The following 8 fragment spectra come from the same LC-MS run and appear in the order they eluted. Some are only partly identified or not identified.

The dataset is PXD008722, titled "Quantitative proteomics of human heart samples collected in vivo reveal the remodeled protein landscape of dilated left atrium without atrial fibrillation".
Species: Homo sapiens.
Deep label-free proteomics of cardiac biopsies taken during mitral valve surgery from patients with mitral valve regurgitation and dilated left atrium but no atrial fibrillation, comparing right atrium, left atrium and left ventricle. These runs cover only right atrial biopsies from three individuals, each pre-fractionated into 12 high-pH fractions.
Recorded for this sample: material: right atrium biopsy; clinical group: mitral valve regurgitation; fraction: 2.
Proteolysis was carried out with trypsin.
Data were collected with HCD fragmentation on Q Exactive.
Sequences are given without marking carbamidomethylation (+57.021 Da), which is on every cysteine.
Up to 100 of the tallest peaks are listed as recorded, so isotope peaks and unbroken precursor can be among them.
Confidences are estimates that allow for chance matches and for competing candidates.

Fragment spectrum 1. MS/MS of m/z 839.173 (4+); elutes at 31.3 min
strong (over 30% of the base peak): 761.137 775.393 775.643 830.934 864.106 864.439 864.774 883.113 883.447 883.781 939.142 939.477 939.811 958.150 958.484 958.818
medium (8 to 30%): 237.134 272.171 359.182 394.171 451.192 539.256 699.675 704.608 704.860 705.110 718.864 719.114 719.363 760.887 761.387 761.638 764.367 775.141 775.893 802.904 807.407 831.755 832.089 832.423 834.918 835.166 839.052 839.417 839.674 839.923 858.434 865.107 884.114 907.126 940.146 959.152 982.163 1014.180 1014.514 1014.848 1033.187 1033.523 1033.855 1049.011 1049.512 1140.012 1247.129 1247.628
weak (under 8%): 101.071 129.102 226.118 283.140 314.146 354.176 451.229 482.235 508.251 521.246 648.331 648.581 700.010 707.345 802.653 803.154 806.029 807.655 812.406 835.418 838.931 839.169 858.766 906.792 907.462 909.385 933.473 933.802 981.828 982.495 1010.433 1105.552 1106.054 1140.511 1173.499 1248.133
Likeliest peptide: GAQGPAGPAGPP(+15.99)GLIGEQGISGPRGSGGAAGAP(+15.99)GERGR
Match probability: 0.35
Ion assignments:
a2 101.071
internal GPA 226.118
internal QGP 283.140
b4 314.146
internal AQGP 354.176
b5-NH3 394.171
internal PAGPAG 451.229
b6 482.235
b7-H2O 521.246
b7 539.256
y23^3+ 699.675
y23^3+ M+1 700.010
b9 707.345
b10 764.367
y35^4+ 775.141
y35^4+ M+1 775.393
y35^4+ M+2 775.643
y35^4+ M+3 775.893
y27^3+ 831.755
y27^3+ M+1 832.089
y27^3+ M+2 832.423
prec-NH3^4+ 834.918
prec-NH3^4+ M+1 835.166
prec-NH3^4+ M+2 835.418
prec^4+ 839.169
y28^3+ 864.106
y28^3+ M+1 864.439
y28^3+ M+2 864.774
y28^3+ M+3 865.107
y29^3+ 883.113
y29^3+ M+1 883.447
y29^3+ M+2 883.781
y29^3+ M+3 884.114
y30^3+ 906.792
y30^3+ M+1 907.126
y30^3+ M+2 907.462
y31^3+ 939.142
y31^3+ M+1 939.477
y31^3+ M+2 939.811
y31^3+ M+3 940.146
y32^3+ 958.150
y32^3+ M+1 958.484
y32^3+ M+2 958.818
y32^3+ M+3 959.152
y33^3+ 981.828
y33^3+ M+1 982.163
y33^3+ M+2 982.495
y34^3+ 1014.180
y34^3+ M+1 1014.514
y34^3+ M+2 1014.848
y35^3+ 1033.187
y35^3+ M+1 1033.523
y35^3+ M+2 1033.855
y23^2+ 1049.011
y23^2+ M+1 1049.512
y24^2+ 1105.552
y24^2+ M+1 1106.054
y27^2+ 1247.129
y27^2+ M+1 1247.628
y27^2+ M+2 1248.133

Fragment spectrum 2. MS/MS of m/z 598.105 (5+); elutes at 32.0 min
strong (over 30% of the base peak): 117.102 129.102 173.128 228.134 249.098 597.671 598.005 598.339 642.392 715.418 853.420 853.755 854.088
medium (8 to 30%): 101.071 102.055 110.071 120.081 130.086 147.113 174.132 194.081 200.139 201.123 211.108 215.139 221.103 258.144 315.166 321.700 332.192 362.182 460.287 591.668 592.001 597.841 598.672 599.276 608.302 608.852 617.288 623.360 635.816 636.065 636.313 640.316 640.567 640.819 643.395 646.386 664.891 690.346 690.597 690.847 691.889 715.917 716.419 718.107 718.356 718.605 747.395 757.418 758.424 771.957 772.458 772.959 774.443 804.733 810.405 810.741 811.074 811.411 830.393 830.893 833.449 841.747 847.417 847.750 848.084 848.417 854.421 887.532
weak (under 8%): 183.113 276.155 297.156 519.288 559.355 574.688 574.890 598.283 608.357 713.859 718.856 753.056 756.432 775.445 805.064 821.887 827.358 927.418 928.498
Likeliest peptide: VQSIEGDNCKIETEHGTSILQSVKGQK as its M+1 isotope
Match probability: 0.98
PTMs: only the fixed ones
Molecular formula: C124H209N37O46S
Share of listed intensity explained: 34%
Protein match: Protein FAM185A (FAM185A, Q8N0U4)
Species: Homo sapiens
Ion assignments:
immonium Q 101.071
immonium E 102.055
immonium H 110.071
y1-H2O 129.102
y1-NH3 130.086
y1 147.113
a2 200.139
b2-NH3 211.108
b2 228.134
y2-NH3 258.144
b3-H2O 297.156
b3 315.166
y3 332.192
y4 460.287
y5 559.355
y12^2+ 623.360
y6 646.386
y13^2+ 691.889
y20^3+ 753.056
y7-H2O 756.432
y7-NH3 757.418
y7-NH3 M+1 758.424
y7 774.443
y7 M+1 775.445
y22^3+ 810.405
y22^3+ M+1 810.741
y22^3+ M+2 811.074
y22^3+ M+3 811.411
y23^3+ 853.420
y23^3+ M+1 853.755
y23^3+ M+2 854.088
y23^3+ M+3 854.421
y8 887.532

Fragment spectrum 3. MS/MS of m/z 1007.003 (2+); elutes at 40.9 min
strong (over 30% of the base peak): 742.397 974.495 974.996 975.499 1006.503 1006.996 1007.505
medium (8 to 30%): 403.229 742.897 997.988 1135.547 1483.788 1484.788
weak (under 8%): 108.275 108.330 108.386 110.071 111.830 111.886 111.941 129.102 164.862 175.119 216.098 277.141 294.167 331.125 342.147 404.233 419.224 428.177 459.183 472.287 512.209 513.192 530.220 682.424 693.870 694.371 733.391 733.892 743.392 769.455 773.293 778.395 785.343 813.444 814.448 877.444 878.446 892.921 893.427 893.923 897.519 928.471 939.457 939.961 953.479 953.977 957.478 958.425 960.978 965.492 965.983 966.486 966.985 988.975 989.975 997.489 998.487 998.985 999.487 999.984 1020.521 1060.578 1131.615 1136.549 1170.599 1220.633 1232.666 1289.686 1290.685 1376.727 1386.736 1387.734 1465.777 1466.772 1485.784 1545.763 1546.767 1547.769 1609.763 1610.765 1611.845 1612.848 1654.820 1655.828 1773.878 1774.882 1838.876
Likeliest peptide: NTN(+0.98)AGAPPGTAYQSPLPLSR
Match probability: 0.95
PTMs: deamidation on N3
Molecular formula: C87H137N25O30
Share of listed intensity explained: 23%
Protein match: 2-oxoglutarate dehydrogenase complex component E1 (OGDH, Q02218)
Species: Homo sapiens
Ion assignments:
y1 175.119
b2 216.098
b3 331.125
b5 459.183
y4 472.287
b6-H2O 512.209
b6-NH3 513.192
b6 530.220
y6 682.424
y13^2+ 693.870
y13^2+ M+1 694.371
y14-H2O^2+ 733.391
y14-H2O^2+ M+1 733.892
y14^2+ 742.397
y14^2+ M+1 742.897
y7 769.455
y8 897.519
y9 1060.578
y10 1131.615
y11 1232.666
y12 1289.686
y12 M+1 1290.685
y13 1386.736
y13 M+1 1387.734
y14-H2O 1465.777
y14-H2O M+1 1466.772
y14 1483.788
y14 M+1 1484.788
y14 M+2 1485.784
y16 1611.845
y16 M+1 1612.848
b19 1838.876

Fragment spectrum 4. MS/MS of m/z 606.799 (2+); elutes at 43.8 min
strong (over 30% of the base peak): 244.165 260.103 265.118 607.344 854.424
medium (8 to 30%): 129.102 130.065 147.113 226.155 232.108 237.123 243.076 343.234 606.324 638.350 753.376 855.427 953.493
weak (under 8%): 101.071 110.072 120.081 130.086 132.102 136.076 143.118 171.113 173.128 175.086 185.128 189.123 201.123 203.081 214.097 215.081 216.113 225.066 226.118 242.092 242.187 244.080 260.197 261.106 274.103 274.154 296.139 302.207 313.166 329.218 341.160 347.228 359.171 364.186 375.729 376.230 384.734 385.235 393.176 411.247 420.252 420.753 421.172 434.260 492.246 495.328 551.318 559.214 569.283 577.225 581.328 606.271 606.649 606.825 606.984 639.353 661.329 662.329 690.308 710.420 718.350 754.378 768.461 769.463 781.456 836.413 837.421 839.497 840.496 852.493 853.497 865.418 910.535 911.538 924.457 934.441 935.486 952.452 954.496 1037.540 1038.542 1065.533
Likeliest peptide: GW(+15.99)VTDGFSSLK
Match probability: 0.75
Ion assignments:
immonium F 120.081
y1-H2O 129.102
y1-NH3 130.086
y1 147.113
a2 232.108
b2-H2O 242.092
y2-H2O 242.187
b2 260.103
y2 260.197
b2 M+1 261.106
internal TDG 274.103
y3-H2O 329.218
b3-H2O 341.160
y3 347.228
b3 359.171
internal TDGF 421.172
y4 434.260
y10-H2O^2+ 569.283
y5 581.328
y6 638.350
y6 M+1 639.353
y7 753.376
y7 M+1 754.378
y8-H2O 836.413
y8-H2O M+1 837.421
y8 854.424
y8 M+1 855.427
y9-H2O 935.486
y9 953.493
y9 M+1 954.496

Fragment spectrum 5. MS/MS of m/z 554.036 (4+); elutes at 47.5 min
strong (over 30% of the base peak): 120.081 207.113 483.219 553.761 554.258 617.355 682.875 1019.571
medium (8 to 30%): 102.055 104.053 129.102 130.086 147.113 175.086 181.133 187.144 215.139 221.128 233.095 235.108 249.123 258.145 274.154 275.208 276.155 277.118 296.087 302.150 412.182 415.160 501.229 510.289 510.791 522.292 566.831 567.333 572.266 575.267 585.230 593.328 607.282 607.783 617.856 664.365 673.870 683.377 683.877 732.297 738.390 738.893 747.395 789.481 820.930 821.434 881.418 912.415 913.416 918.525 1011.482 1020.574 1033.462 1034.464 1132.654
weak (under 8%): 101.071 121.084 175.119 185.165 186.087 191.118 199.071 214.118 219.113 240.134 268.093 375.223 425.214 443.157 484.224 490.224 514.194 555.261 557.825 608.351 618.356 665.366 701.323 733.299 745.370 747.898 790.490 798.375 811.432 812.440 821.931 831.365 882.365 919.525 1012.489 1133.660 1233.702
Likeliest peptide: ESVNAAFEMTLTEGSKLEKK as its M+1 isotope
Match probability: 0.99
PTMs: none
Molecular formula: C95H158N24O34S
Share of listed intensity explained: 62%
Protein match: Enoyl-CoA hydratase, mitochondrial (ECHS1, P30084)
Species: Homo sapiens
Ion assignments:
a1 102.055
immonium M 104.053
immonium F 120.081
immonium F M+1 121.084
y1-H2O 129.102
y1-NH3 130.086
y1 147.113
internal NA 186.087
internal TL-CO 187.144
internal AF-CO 191.118
b2-H2O 199.071
internal VN 214.118
internal TL 215.139
internal AF 219.113
internal MT 233.095
internal EK-H2O 240.134
internal FE-CO 249.123
internal EK 258.145
y2 275.208
internal FE 277.118
b4-H2O 412.182
b5-H2O 483.219
b5-H2O M+1 484.224
b5 501.229
y9^2+ 510.289
y9^2+ M+1 510.791
y10-H2O^2+ 557.825
y10^2+ 566.831
y10^2+ M+1 567.333
b6 572.266
y11-H2O^2+ 608.351
y11^2+ 617.355
y11^2+ M+1 617.856
y11^2+ M+2 618.356
y12-H2O^2+ 673.870
y12^2+ 682.875
y12^2+ M+1 683.377
y12^2+ M+2 683.877
b7-H2O 701.323
y13-H2O^2+ 738.390
y13-H2O^2+ M+1 738.893
y13^2+ 747.395
y13^2+ M+1 747.898
y7 789.481
y7 M+1 790.490
y14^2+ 820.930
y14^2+ M+1 821.434
y14^2+ M+2 821.931
y8 918.525
y8 M+1 919.525
y9 1019.571
y9 M+1 1020.574
y10 1132.654
y10 M+1 1133.660
y11 1233.702

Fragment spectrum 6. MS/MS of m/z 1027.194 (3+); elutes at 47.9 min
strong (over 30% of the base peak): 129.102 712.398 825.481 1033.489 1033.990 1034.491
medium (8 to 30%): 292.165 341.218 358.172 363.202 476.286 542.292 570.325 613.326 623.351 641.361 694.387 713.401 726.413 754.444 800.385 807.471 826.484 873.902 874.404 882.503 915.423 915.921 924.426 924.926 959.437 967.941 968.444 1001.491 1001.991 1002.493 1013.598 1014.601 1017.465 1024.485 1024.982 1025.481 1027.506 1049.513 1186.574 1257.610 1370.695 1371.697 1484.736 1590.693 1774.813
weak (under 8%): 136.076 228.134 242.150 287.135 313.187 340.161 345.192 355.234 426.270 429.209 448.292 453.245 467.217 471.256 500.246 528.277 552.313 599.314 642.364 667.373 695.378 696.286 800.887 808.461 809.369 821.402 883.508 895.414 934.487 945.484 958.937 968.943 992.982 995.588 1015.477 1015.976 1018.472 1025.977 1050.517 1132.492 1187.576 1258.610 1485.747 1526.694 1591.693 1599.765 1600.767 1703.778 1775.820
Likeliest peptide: TNAALGFAQM(+15.99)LPRDQHLFTKEQLFER as its M+2 isotope
Match probability: 0.70
Ion assignments:
b3 287.135
b4-H2O 340.161
b4 358.172
b5-H2O 453.245
b5 471.256
b6 528.277
y9^2+ 599.314
y6 821.402
b22^2+ 1257.610
b13-NH3 1370.695
b13-NH3 M+1 1371.697
b14-H2O 1484.736
b14-H2O M+1 1485.747

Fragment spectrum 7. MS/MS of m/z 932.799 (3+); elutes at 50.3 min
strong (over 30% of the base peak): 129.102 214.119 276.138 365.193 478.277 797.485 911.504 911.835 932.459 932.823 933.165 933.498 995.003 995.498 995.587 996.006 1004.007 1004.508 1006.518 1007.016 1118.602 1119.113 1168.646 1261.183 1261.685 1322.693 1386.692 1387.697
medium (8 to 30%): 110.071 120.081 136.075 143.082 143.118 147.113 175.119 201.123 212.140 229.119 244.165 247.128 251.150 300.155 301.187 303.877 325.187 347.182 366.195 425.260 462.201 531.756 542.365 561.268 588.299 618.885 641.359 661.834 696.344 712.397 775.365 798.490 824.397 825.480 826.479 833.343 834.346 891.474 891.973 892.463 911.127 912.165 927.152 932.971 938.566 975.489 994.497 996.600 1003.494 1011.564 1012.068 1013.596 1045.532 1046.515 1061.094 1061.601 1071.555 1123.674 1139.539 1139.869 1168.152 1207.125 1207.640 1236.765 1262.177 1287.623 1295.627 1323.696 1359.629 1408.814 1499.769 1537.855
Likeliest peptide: TGTRHGVDTHLFSVESPQELAAWTR as its M+1 isotope
Match probability: 0.90
PTMs: none
Molecular formula: C122H187N37O39
Share of listed intensity explained: 15%
Protein match: Alpha-1-syntrophin (SNTA1, Q13424)
Species: Homo sapiens
Ion assignments:
immonium H 110.071
immonium F 120.081
y1 175.119
b10^2+ 531.756
b11^2+ 588.299
b12^2+ 661.834
b13-H2O^2+ 696.344
b8 824.397
prec^3+ 932.459
b18^2+ 975.489
y9 1071.555
y11 1287.623
y12 1386.692
y12 M+1 1387.697

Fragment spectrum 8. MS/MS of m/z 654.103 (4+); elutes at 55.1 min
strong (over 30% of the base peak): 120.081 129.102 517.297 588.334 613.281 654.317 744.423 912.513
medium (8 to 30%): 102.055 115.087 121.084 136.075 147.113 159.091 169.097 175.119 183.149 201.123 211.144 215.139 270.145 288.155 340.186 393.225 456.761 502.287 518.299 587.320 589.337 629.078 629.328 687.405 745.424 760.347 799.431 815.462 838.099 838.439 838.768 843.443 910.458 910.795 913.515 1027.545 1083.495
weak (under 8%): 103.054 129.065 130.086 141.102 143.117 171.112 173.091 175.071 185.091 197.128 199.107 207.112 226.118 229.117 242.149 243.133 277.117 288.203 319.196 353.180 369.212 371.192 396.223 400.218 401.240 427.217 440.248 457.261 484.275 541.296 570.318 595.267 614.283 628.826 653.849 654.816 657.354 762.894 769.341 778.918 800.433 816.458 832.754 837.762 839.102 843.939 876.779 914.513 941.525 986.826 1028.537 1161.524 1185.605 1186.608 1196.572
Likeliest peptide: SSLITPTVAAFPLESADPAGVAPTTAK as its M+1 isotope
Match probability: 0.99
PTMs: none
Molecular formula: C117H190N28O39
Share of listed intensity explained: 66%
Protein match: Nascent polypeptide-associated complex subunit alpha, muscle-specific form (NACA, E9PAV3)
Species: Homo sapiens
Ion assignments:
immonium E 102.055
immonium F 120.081
immonium F M+1 121.084
internal AG 129.065
y1-H2O 129.102
y1-NH3 130.086
internal PA-CO 141.102
internal VA-CO 143.117
y1 147.113
internal PA 169.097
internal VA 171.112
internal TA 173.091
b2 175.071
internal PL-CO 183.149
internal IT-H2O 197.128
internal TP 199.107
y2-NH3 201.123
internal PL 211.144
internal IT 215.139
internal PAG 226.118
internal VAA 242.149
internal LE 243.133
b3-H2O 270.145
b3 288.155
y3 319.196
internal PLE 340.186
internal PTVA 369.212
internal APTT 371.192
internal PAGVA 396.223
b4 401.240
internal PLES 427.217
internal PTVAA 440.248
y10^2+ 456.761
y10^2+ M+1 457.261
b5-H2O 484.275
b5 502.287
y5 517.297
y5 M+1 518.299
y6-H2O 570.318
internal PTVAAF 587.320
y6 588.334
y6 M+1 589.337
internal PLESAD 613.281
internal PLESAD M+1 614.283
prec^4+ 653.849
y7 687.405
y8 744.423
y8 M+1 745.424
y16^2+ 762.894
y9 815.462
y9 M+1 816.458
y10 912.513
y10 M+1 913.515
y10 M+2 914.513
b10 941.525
y11 1027.545
y13 1185.605
y13 M+1 1186.608